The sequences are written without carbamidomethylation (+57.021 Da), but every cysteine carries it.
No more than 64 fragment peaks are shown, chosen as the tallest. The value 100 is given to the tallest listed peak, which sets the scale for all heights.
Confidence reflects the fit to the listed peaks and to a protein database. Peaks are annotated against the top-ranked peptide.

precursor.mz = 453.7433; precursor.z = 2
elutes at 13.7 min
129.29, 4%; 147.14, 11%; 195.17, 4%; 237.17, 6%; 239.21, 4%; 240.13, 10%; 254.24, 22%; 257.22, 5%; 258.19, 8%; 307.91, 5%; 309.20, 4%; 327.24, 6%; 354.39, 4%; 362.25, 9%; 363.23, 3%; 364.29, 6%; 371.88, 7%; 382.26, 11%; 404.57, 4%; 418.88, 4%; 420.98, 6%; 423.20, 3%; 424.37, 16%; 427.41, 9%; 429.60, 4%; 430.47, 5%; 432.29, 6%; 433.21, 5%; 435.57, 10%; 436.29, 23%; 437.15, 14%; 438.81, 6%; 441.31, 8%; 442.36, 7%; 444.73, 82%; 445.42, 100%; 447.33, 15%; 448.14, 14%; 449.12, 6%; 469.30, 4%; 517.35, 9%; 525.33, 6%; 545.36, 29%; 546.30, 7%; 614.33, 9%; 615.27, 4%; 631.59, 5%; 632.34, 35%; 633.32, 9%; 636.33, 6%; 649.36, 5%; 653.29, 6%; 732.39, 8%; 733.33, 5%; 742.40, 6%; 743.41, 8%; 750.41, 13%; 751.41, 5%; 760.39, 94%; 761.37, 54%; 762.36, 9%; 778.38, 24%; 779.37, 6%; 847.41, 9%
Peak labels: 147.14 is y1 +K, 362.25 is y3 +SQ, 525.33 is y4 +Y, 653.29 is y5 +Q, 327.24 is y5^2+, 750.41 is y6 +P, 254.24 is b2 +RP, 382.26 is b3 +Q, 545.36 is b4 +Y, 632.34 is b5 +S, 760.39 is b6 +Q, 257.22 is y2-18, 258.19 is y2-17, 636.33 is y5-17, 237.17 is b2-17, 364.29 is b3-18, 614.33 is b5-18, 742.40 is b6-18, 743.41 is b6-17, 517.35 is a4, 732.39 is y6-18 or a6, 444.73 is p-18^2+, 546.30 is b4 isotope, 633.32 is b5 isotope, 751.41 is y6 isotope, 761.37 is b6 isotope
Possible peptides:
1) RPQYSQK | very high
Formula: C39H63N13O12
Theoretical neutral mass: 905.4719 Da
Precursor error: +0.1 ppm
Cleavages seen: 6 of 6
Protein match: Protein furry homolog (Fry, E9Q8I9)
Residues: 2393-2399
Species: Mus musculus
Order not shown by the fragments: none

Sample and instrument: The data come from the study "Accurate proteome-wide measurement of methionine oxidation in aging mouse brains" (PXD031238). Organism: Mus musculus. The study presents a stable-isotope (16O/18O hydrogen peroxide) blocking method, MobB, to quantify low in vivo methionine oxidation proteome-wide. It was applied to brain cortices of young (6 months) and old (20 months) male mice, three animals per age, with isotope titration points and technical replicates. Conditions of this sample: strain: C57BL/6; material: brain cortex. enzyme=trypsin. Run on Orbitrap Fusion Lumos, fragmented with CID. Fragments were measured at unit resolution, so match them within 0.5 m/z.